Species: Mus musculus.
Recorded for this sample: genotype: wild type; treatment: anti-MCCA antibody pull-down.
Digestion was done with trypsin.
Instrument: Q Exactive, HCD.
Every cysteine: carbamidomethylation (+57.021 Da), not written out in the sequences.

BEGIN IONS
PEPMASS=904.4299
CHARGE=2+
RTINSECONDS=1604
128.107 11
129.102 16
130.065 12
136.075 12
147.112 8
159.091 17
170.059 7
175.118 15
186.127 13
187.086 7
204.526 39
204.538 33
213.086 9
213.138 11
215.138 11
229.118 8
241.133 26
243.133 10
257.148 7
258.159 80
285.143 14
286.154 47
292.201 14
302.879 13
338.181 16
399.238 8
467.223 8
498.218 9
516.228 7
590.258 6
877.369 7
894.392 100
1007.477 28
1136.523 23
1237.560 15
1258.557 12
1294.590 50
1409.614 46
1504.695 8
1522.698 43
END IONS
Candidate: WVLN[+0.9840]GTELPNSEEYR
Assignment confidence: very strong
Other possibilities: nothing close
PTMs: deamidation on N4 | Formula: C80H118N20O28 | Error: +1.5 ppm | Matched intensity: 67% | Bonds covered: 10 of 14 | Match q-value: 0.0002 | Protein match: Titin (Ttn, A2ASS6) | Residues: 34859-34873 | Organism: Mus musculus
Peaks accounted for: {"y7": 894.392, "a2": 258.159, "y11": 1294.590, "b2": 286.154, "y12": 1409.614, "y13": 1522.698, "y8": 1007.477, "y9": 1136.523, "immonium W": 159.091, "y2": 338.181, "y1": 175.118, "y10": 1237.560, "immonium Y": 136.075, "int(EL-CO)": 215.138, "int(EL)": 243.133, "int(LN[+0.9840])": 229.118, "b3": 399.238, "y13-H2O": 1504.695, "y3": 467.223, "y7-NH3": 877.369}